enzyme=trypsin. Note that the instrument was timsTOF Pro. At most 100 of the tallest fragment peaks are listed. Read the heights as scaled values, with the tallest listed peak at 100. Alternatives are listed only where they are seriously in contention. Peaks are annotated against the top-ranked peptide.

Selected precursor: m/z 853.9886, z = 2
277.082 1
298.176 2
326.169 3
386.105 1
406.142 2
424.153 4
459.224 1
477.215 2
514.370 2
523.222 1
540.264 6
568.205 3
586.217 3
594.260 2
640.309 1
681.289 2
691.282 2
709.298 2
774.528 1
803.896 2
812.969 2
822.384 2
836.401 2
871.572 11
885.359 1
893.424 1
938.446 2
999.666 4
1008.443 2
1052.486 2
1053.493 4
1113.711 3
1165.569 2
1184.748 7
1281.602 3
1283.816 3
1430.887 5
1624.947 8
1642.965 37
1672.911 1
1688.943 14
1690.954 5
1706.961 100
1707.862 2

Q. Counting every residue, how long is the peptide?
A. The peptide has 14 residues.

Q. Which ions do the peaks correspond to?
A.
mz,ion
514.370,y4
774.528,y6
871.572,y7
999.666,y8
1113.711,y9
1184.748,y10
1283.816,y11
1430.887,y12
277.082,b2
424.153,b3
523.222,b4
594.260,b5
836.401,b7
406.142,b3-H2O
459.224,b4-CH4SO
691.282,b6-NH3
1706.961,prec

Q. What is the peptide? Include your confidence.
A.
* EM[Oxidation]FVANKPFLLLIR | 98%

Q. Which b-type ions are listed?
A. b2, b3, b4, b5 and b7.